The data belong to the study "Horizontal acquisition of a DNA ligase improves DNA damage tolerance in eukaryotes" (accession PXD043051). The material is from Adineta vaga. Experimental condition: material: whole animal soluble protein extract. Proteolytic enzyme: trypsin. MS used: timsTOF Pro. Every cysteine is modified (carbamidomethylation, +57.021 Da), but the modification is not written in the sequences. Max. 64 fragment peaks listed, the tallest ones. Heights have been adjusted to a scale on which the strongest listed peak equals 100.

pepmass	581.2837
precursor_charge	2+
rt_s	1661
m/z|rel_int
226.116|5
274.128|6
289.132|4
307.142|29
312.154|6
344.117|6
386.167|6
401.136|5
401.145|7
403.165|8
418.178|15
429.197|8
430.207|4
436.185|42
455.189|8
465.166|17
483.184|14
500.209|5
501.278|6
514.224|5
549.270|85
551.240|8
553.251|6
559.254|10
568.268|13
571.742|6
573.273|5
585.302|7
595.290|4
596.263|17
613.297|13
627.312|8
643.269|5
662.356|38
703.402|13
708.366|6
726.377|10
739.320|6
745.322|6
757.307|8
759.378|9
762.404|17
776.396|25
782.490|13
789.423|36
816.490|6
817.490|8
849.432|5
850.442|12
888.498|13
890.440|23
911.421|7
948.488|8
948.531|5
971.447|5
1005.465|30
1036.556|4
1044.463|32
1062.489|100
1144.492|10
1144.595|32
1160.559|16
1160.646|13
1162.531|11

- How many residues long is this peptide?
  10 amino acid residues.

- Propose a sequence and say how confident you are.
  VGDNNILECK, probability 99%

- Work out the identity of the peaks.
  1062.489 = y9 | 549.270 = y4 | 436.185 = y3 | 662.356 = y5 | 1005.465 = y8 | 307.142 = y2 | 776.396 = y6 | 890.440 = y7 | 596.263 = b6-17 | 418.178 = y3-18 | 483.184 = b5-17 | 613.297 = b6 | 726.377 = b7 | 403.165 = internal LEC | 585.302 = a6 | 708.366 = b7-18 | 386.167 = b4 | 500.209 = b5 | 289.132 = y2-18